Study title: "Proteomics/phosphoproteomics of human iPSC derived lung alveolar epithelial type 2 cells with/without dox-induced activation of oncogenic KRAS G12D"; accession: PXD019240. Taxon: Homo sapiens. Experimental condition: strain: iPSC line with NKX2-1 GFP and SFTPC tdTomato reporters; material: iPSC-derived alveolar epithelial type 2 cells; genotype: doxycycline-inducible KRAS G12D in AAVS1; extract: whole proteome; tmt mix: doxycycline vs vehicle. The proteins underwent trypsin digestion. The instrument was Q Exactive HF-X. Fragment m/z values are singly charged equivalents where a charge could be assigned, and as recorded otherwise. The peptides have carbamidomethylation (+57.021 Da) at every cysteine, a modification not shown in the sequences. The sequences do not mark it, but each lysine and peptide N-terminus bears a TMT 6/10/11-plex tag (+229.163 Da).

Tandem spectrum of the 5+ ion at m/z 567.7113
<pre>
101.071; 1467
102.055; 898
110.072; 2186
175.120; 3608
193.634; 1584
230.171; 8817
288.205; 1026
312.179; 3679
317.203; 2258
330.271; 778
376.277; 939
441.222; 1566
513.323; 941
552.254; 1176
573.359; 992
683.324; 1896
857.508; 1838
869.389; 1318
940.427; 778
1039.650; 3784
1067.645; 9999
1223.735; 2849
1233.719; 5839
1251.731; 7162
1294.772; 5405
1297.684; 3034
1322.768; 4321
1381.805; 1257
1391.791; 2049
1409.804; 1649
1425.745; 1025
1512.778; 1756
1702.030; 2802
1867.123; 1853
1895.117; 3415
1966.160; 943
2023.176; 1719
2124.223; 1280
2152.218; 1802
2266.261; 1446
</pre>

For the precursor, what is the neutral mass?
2833.520 Da. Working: subtract the proton mass 1.00728 from the m/z, then multiply by 5.

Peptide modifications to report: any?
None to report.

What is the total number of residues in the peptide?
The peptide is 22 residues long.

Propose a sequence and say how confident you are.
SPVSTRPLPSASQKAGENQEHR [confident, 99%]

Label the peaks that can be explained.
imm. Q: 101.071
imm. E: 102.055
imm. H: 110.072
y1: 175.120
tag ion: 230.171
y2: 312.179
b1: 317.203
y3: 441.222
b3: 513.323
y4-NH3: 552.254
internal-SQK: 573.359
y5: 683.324
b6: 857.508
y7: 869.389
y8: 940.427
a8: 1039.650
b8: 1067.645
a10: 1223.735
b10-H2O: 1233.719
b10: 1251.731
a11: 1294.772
y9: 1297.684
b11: 1322.768
a12: 1381.805
b12-H2O: 1391.791
b12: 1409.804
y10: 1425.745
y11: 1512.778
a14: 1867.123
b14: 1895.117
b15: 1966.160
b16: 2023.176
a17: 2124.223
b17: 2152.218
b18: 2266.261

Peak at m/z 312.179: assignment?
mz=312.179; ion=y2; description=the last 2 residues (HR), charge 1+

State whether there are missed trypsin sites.
1 found, after K14.